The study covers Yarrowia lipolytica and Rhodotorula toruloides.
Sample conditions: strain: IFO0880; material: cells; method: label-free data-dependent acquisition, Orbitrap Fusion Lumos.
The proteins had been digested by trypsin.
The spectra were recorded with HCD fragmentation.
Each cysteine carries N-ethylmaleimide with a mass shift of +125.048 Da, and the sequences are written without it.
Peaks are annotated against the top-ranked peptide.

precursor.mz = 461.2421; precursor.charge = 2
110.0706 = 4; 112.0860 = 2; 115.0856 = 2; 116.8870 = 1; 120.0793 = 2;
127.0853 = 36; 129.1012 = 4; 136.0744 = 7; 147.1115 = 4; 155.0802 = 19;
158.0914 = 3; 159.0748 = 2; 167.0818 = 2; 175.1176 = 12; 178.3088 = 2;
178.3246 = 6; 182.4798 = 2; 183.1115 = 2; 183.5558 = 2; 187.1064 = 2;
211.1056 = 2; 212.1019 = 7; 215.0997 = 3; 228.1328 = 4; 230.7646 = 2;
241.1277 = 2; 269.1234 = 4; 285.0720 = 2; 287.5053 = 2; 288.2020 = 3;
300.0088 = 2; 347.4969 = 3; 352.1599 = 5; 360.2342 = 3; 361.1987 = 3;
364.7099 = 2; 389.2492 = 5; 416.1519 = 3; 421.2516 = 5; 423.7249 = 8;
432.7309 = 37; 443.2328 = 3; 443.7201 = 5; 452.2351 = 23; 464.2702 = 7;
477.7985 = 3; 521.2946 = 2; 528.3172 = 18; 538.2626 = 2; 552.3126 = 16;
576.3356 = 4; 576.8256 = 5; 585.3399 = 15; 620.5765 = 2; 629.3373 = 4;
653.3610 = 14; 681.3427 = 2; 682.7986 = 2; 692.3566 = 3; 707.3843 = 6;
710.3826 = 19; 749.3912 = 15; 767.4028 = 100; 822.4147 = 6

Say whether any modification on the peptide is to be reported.
Nope.

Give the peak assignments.
175.12 [y1 +R], 288.20 [y2 +I], 389.25 [y3 +T], 552.31 [y4 +Y], 653.36 [y5 +T], 710.38 [y6 +G], 767.40 [y7 +G], 432.73 [y8^2 +P], 155.08 [b2 +GP], 212.10 [b3 +G], 269.12 [b4 +G], 158.09 [y1-NH3], 749.39 [y7-H2O], 423.72 [y8-H2O^2], 352.16 [b5-H2O], 127.09 [a2], 241.13 [a4], 452.24 [prec-H2O^2], 159.07 [internal-GT], 112.09 [imm(R-NH3)], 136.07 [imm(Y)]

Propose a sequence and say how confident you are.
1. GPGGTYTIR, 0.99

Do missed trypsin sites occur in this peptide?
Zero.

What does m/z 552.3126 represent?
The ion y4 gives the peak at m/z 552.3126; it corresponds to the last 4 residues (YTIR), charge 1+.

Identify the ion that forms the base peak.
m/z 767.4028 is assigned as y7, that is, the last 7 residues (GGTYTIR), charge 1+.

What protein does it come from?
NAD-dependent deacetylase sirtuin 4 (Rt10032_c04g1793, A0A511KCV0, Rhodotorula toruloides), residues 66 to 74 (not unique: other genes encoding it, 2).